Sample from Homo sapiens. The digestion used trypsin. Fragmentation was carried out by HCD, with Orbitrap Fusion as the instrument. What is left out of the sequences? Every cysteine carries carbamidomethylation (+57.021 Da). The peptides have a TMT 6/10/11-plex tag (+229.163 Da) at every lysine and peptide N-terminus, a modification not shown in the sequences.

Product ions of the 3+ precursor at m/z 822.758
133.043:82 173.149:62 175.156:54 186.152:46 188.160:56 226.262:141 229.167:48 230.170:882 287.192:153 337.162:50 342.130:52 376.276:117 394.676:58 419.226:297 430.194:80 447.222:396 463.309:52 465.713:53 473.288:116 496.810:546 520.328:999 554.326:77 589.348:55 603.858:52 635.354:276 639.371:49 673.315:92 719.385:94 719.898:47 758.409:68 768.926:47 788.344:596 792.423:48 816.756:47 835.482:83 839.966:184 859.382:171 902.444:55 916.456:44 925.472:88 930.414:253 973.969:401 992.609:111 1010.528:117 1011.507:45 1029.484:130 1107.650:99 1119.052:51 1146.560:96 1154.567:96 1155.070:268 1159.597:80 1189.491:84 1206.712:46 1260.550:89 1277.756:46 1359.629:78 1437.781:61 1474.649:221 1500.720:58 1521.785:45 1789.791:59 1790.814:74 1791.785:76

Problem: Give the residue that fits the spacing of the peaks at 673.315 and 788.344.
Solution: The gap is 115.029, which matches aspartate (D), residue mass 115.027.

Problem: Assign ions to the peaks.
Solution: y1 at 376.276, y2 at 463.309, y3 at 520.328, y4 at 635.354, y5 at 992.609, y5++ at 496.810, y6 at 1107.650, y6++ at 554.326, y7 at 1206.712, y7++ at 603.858, y8 at 1277.756, y8++ at 639.371, y9 at 1437.781, y9++ at 719.385, y10++ at 768.926, y12++ at 839.966, y15++ at 1010.528, b1 at 287.192, b2 at 447.222, b4 at 673.315, b5 at 788.344, b6 at 859.382, b7 at 930.414, b8 at 1029.484, b10 at 1260.550, b11 at 1359.629, b12 at 1474.649, b13++ at 916.456, b14++ at 973.969, a2 at 419.226, precursor-H2O+++ at 816.756, int PED at 342.130, imm. C(cam) at 133.043, cleaved tag at 230.170

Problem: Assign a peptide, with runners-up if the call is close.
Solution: GCPEDAAVCAVDKN[Deamidated]GSK
Conf.: confident